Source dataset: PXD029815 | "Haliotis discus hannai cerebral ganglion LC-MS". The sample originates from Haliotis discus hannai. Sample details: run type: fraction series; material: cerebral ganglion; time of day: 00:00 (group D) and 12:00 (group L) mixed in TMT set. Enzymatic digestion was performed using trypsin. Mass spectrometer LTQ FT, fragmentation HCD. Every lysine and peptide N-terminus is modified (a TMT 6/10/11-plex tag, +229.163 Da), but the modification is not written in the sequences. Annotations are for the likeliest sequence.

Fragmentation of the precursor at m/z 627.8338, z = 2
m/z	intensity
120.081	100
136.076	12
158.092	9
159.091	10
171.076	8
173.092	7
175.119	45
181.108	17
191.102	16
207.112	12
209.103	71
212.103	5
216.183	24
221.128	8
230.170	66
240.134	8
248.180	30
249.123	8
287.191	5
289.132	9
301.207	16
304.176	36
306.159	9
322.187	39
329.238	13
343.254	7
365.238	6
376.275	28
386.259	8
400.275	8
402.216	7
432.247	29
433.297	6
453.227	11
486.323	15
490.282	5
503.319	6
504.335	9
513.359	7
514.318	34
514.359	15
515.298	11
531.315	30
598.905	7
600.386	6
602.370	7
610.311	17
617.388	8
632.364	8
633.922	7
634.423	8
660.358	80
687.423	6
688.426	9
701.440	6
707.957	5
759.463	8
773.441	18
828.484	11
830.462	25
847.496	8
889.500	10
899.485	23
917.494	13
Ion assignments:
* 191.102 = y2
* 301.207 = b1
* 432.247 = b2
* 531.315 = b3
* 660.358 = b4
* 773.441 = b5
* 830.462 = b6
* 917.494 = b7
* 173.092 = y2-H2O
* 899.485 = b7-H2O
* 503.319 = a3
* 632.364 = a4
* 889.500 = a7
* 120.081 = F immonium
* 230.170 = tag ion
Candidates:
1) AMVELGSFTA (secure, 99%)
Precursor error: +0.1 ppm; Backbone bonds with an ion: 8 of 9; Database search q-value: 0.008; Protein: Hemocyanin type 1 (A0A7R6RYX0); Peptide ends: one end was not made by the enzyme